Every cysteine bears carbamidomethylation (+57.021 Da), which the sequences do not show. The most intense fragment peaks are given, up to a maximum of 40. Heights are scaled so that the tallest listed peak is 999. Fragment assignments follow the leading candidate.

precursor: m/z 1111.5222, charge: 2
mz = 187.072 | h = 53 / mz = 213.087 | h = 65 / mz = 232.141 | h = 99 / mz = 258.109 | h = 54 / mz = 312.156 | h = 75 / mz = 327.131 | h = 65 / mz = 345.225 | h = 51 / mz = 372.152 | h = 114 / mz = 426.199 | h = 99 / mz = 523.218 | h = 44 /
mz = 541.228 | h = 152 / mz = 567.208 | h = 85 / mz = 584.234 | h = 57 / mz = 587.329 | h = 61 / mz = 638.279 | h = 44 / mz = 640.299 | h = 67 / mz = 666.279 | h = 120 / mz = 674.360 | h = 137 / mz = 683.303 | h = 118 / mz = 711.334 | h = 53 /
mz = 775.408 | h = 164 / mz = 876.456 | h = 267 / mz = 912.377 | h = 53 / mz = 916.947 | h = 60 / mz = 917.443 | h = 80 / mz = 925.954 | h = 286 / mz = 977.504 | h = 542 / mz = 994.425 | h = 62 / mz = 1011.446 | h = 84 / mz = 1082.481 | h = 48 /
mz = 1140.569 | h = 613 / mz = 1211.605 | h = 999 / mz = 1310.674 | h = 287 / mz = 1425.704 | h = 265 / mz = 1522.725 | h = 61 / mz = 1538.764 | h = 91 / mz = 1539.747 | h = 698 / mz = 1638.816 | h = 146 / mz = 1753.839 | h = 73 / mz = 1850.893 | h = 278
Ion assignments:
m/z 232.141: y2 +GR
m/z 345.225: y3 +L
m/z 587.329: y5 +NQ
m/z 674.360: y6 +S
m/z 775.408: y7 +T
m/z 876.456: y8 +T
m/z 977.504: y9 +T
m/z 1140.569: y10 +Y
m/z 1211.605: y11 +A
m/z 1310.674: y12 +V
m/z 1425.704: y13 +N[Deamidated]
m/z 1539.747: y14 +N
m/z 1638.816: y15 +V
m/z 1753.839: y16 +D
m/z 1850.893: y17 +P
m/z 925.954: y17²⁺
m/z 187.072: b2 +AD
m/z 258.109: b3 +A
m/z 372.152: b4 +N
m/z 584.234: b6 +PD
m/z 683.303: b7 +V
m/z 912.377: b9 +NN[Deamidated]
m/z 1011.446: b10 +V
m/z 1082.481: b11 +A
m/z 1522.725: y14-NH3
m/z 916.947: y17-H2O²⁺
m/z 917.443: y17-NH3²⁺
m/z 567.208: b6-NH3
m/z 666.279: b7-NH3
m/z 213.087: int. PD
m/z 312.156: int. PDV
m/z 327.131: int. NPD
m/z 426.199: int. NPDV
m/z 541.228: int. PDVNN[Deamidated]
m/z 640.299: int. PDVNN[Deamidated]V
First choice: ADANPDVNN[Deamidated]VAYTTTSNQLGR
Assignment confidence: 98%
Mods: deamidation on N9
Theoretical neutral mass: 2221.0247 Da
Precursor error: +2.3 ppm
Intensity explained: 96%
Measured neutral mass: 2221.030 Da

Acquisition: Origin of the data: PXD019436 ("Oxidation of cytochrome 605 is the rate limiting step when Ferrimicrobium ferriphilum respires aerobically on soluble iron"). The sample originates from Ferrimicrobium acidiphilum DSM 19497. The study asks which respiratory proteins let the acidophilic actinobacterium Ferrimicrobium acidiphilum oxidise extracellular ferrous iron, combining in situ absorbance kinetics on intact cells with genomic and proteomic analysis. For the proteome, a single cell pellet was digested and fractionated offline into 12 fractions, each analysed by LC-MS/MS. Experimental condition: strain: DSM 19497; material: cells. Digestion of the proteins employed trypsin. Instrument = Orbitrap Fusion; fragmentation = HCD.